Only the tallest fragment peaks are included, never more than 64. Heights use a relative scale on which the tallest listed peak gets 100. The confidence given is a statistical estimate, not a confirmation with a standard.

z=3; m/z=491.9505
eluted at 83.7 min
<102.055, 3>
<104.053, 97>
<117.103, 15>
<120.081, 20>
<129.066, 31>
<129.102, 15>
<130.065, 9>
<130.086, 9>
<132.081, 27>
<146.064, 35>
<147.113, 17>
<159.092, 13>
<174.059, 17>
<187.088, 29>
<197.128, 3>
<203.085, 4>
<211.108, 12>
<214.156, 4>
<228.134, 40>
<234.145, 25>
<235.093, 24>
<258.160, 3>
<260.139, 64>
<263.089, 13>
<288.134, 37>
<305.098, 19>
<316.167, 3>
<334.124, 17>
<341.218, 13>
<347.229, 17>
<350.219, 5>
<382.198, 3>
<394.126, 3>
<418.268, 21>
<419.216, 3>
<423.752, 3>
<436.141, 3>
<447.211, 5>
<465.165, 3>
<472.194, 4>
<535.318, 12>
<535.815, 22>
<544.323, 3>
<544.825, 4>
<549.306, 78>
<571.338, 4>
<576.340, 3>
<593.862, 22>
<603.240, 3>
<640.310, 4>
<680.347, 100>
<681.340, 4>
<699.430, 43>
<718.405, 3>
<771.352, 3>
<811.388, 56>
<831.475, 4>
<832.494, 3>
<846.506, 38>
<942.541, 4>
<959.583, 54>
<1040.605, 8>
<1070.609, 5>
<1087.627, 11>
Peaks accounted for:
260.14 → a2
959.58 → y7
699.43 → y5
846.51 → y6
288.13 → b2
535.82 → y8-NH3²⁺
593.86 → y9²⁺
120.08 → imm(F)
147.11 → y1
129.10 → y1-H2O
159.09 → imm(W)
341.22 → int(VQL)
1087.63 → y8
130.09 → y1-NH3
350.22 → y5²⁺
1070.61 → y8-NH3
544.83 → y8²⁺+i
571.34 → b9²⁺
544.32 → y8²⁺
316.17 → y2-NH3
423.75 → y6²⁺
Sequence: TWVQLFPRLWK 0.99
Mods: none | Calculated mass: 1472.8292 Da | Precursor error: +0.3 ppm | Cleavages seen: 7 of 10 | Species: Homo sapiens | Observed mass: 1472.830 Da

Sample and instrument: Source organism: Homo sapiens. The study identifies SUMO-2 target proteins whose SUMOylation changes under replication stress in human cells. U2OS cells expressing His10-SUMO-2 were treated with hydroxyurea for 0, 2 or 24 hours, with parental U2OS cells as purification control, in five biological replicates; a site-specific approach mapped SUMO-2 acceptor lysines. Experimental condition: strain: U2OS; treatment: untreated; time: 0 h; extract: His10-SUMO-2 conjugate purification (denaturing). Enzymatic digestion was performed using trypsin. Precursor fragmentation: HCD.